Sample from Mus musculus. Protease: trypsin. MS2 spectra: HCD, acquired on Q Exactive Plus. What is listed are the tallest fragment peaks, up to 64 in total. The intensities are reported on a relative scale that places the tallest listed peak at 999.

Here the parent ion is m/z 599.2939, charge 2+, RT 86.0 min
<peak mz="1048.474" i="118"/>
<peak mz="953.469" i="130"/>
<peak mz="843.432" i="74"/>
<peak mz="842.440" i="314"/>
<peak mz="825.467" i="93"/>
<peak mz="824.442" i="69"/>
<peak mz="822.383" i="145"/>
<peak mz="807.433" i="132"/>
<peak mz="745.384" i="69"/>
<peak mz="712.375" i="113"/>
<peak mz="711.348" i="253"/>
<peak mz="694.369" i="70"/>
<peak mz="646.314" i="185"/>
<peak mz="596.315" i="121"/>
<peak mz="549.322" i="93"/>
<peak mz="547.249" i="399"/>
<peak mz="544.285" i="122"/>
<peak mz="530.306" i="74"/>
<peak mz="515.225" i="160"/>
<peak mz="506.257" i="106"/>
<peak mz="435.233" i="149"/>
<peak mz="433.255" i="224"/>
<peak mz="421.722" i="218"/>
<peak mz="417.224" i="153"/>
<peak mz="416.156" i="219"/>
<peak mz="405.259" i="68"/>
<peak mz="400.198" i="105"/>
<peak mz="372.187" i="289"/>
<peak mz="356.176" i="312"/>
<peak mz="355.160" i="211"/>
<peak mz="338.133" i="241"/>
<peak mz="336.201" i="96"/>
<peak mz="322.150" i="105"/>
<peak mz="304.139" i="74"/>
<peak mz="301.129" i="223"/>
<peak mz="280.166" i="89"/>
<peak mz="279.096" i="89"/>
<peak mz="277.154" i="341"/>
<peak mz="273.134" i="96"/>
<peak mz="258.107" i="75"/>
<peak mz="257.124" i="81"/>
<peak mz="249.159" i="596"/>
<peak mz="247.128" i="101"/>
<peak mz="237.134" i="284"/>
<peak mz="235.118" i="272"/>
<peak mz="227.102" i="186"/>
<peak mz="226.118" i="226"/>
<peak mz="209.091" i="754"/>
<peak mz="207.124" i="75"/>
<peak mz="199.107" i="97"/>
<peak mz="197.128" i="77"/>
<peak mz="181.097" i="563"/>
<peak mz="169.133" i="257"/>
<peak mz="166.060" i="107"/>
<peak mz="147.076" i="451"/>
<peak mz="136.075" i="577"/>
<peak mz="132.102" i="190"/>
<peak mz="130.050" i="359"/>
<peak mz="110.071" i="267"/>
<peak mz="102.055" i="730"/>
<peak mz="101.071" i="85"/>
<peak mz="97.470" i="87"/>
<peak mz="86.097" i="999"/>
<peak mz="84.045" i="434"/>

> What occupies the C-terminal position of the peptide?
The residue is leucine or isoleucine (L/I).

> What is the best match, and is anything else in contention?
EPEPVVHYDI - confident

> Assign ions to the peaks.
- y1+, 132.102
- y2+, 247.128
- y4+, 547.249
- y5+, 646.314
- y6+, 745.384
- y7+, 842.440
- y7++, 421.722
- b2+, 227.102
- y8-H2O+, 953.469
- b2-H2O+, 209.091
- b3-H2O+, 338.133
- b9-H2O+, 1048.474
- a1+, 102.055
- a2+, 199.107
- internal PV-CO, 169.133
- internal PV, 197.128
- internal VH, 237.134
- internal HY-CO, 273.134
- internal YD, 279.096
- internal HY, 301.129
- internal VVH, 336.201
- internal VHY, 400.198
- internal HYD, 416.156
- internal PVVH, 433.255
- internal VHYD, 515.225
- internal PVVHY, 596.315
- internal PVVHYD, 711.348
- E-H2O immonium, 84.045
- L/I immonium, 86.097
- H immonium, 110.071
- Y immonium, 136.075